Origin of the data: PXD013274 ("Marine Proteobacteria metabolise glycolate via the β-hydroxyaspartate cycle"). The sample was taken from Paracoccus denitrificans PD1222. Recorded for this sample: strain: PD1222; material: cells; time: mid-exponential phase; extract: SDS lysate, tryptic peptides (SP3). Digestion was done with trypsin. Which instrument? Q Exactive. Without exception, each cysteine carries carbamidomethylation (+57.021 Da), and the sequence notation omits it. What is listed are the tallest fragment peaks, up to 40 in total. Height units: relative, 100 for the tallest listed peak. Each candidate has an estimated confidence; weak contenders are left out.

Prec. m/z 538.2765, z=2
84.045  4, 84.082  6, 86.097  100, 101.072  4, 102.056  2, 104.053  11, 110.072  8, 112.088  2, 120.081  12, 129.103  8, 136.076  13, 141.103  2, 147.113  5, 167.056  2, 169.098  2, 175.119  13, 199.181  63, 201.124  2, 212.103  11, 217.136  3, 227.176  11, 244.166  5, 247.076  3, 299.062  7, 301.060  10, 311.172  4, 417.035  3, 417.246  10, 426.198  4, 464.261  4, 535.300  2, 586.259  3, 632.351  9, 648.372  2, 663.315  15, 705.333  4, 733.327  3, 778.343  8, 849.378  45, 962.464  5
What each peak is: 84.05 [imm E-H2O]; 86.10 [imm L/I]; 102.06 [imm E]; 104.05 [imm M]; 112.09 [imm R-NH3]; 175.12 [y1]; 199.18 [a2]; 227.18 [b2]; 247.08 [int DM]; 417.25 [y3]; 663.32 [y5]; 778.34 [y6]; 849.38 [y7]; 962.46 [y8]
Likeliest peptide: LIADMDLER
Reliability: almost certain
Error: +0.5 ppm | Intensity explained: 68% | Bond coverage: 6 of 8 | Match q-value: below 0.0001 | From protein: Transcriptional regulator, AsnC family (Pden_0410, A1AZ30) | Taxon: Paracoccus denitrificans | Observed mass: 1074.538 Da | Order not shown by the fragments: M5-D6, L7-E8